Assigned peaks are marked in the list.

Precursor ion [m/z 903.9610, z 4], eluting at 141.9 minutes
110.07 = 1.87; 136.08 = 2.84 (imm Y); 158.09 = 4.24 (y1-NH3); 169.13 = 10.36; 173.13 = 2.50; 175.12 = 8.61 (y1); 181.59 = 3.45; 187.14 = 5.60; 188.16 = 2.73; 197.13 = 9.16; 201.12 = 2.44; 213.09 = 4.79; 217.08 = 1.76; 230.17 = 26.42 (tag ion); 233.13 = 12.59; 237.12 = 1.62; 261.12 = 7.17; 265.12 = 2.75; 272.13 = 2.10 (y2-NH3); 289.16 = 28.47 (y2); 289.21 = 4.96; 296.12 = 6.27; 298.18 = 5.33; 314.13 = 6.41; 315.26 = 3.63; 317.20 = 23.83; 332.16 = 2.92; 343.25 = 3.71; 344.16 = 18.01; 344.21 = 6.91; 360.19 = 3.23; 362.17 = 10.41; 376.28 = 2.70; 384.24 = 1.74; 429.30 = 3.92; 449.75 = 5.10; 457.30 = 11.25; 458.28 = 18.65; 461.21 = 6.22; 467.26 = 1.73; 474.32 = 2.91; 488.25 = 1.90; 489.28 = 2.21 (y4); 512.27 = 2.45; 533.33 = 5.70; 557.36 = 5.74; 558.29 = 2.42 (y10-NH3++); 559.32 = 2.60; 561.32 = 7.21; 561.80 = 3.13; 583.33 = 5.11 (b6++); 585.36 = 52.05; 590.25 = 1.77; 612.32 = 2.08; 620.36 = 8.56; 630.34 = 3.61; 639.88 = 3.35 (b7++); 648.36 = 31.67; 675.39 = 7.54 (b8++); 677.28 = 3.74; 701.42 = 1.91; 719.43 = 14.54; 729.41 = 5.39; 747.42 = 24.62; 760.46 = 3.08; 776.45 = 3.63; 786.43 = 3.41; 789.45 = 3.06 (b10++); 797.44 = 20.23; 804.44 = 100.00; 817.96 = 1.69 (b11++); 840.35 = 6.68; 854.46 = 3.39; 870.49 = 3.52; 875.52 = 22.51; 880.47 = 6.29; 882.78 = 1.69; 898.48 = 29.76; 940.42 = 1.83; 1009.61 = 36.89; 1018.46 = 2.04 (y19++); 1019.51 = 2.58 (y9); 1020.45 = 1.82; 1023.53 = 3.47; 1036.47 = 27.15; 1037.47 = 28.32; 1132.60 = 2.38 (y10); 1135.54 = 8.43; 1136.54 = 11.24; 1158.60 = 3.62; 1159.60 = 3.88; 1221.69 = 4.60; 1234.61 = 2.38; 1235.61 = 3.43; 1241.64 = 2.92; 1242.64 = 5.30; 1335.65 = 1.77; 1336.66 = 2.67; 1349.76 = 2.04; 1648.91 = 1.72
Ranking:
- [TMT6plex]-K[TMT6plex]YEAQSLALDGC[Carbamidomethyl]SQDEGAVISQISDISNR: 90%
Modified residues: a TMT 6/10/11-plex tag on the N-terminus, a TMT 6/10/11-plex tag on K1 and carbamidomethylation on C12
Molecular formula: C146[13C]8H252N40[15N]2O55S
Precursor mass error: +0.2 ppm
Intensity explained: 12%
Cleavages seen: 10 of 28
Organism: Sus scrofa
Residues the ladder does not order: K1-S6, L9-D10, C12-V19, S21-D25, I26-S27
Apparently also in the isolation window: [TMT6plex]-NLQPDTPYTITVVPVYSEGDGGR (3+, m/z 903.13): b2 457.30, y5 461.21, b3 585.36, y6 590.25, y7 677.28, b5 797.44, y8 840.35, b6 898.48, y10 1036.47, y11 1135.54, b8 1158.60, y12 1234.61, y13 1335.65

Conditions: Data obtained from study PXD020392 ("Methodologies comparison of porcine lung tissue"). Biological source: Sus scrofa domesticus. The sample: material: lung tissue; tmt mix: control and hydrogen sulfide inhalation lung samples; fraction: fraction 4. The sample was digested using trypsin. The spectra come from Orbitrap Fusion Lumos, and fragmentation was by HCD.